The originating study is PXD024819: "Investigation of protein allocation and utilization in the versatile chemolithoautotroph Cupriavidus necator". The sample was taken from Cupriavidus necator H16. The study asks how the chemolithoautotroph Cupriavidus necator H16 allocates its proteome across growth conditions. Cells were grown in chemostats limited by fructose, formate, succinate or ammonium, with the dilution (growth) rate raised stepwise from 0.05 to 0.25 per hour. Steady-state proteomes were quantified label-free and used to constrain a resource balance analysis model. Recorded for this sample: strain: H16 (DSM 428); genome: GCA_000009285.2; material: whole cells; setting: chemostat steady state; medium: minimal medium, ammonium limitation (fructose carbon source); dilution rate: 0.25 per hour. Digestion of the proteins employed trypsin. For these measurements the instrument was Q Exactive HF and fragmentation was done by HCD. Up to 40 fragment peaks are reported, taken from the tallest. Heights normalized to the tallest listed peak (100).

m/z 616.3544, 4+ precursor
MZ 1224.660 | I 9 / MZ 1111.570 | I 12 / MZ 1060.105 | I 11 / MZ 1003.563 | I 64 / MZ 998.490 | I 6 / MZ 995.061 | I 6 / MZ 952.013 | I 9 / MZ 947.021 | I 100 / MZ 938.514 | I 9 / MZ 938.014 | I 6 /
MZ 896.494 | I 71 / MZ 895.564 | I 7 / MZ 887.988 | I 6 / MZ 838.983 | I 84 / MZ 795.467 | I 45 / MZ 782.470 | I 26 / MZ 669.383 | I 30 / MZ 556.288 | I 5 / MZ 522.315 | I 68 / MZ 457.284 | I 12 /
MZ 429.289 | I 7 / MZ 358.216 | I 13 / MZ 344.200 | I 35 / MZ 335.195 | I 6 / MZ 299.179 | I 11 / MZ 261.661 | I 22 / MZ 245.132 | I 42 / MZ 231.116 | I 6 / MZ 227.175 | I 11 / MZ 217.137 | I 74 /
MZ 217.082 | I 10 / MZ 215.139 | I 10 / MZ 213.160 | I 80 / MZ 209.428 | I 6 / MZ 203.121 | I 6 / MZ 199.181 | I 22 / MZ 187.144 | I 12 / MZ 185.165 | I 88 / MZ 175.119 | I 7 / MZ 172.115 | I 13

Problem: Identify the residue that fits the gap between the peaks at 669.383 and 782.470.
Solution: That is a gap of 113.087, so it matches leucine or isoleucine (L/I) (residue mass 113.084).

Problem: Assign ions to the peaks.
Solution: 175.119 [y1]; 522.315 [y4]; 261.661 [y4++]; 669.383 [y5]; 335.195 [y5++]; 782.470 [y6]; 795.467 [y13++]; 838.983 [y14++]; 896.494 [y15++]; 947.021 [y16++]; 1003.563 [y17++]; 1060.105 [y18++]; 213.160 [b2]; 344.200 [b3]; 457.284 [b4]; 887.988 [y15-NH3++]; 938.014 [y16-H2O++]; 938.514 [y16-NH3++]; 185.165 [a2]; 429.289 [a4]; 187.144 [int LT-CO]; 199.181 [int LL-CO]; 203.121 [int VM-CO]; 215.139 [int LT]; 217.082 [int TD]; 217.137 [int ML-CO]; 227.175 [int LL]; 231.116 [int VM]; 245.132 [int ML]; 358.216 [int MLL]

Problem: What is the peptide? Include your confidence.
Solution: LVMLLTDSPNIRDVILFPHLR, 99%

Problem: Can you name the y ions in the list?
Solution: y1, y4, y5, y6, y13, y14, y15, y16, y17 and y18.

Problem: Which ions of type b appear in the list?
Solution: b2, b3 and b4.

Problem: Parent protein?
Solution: Lysine--tRNA ligase (lysS, Q0KCG3), residues 491 to 511.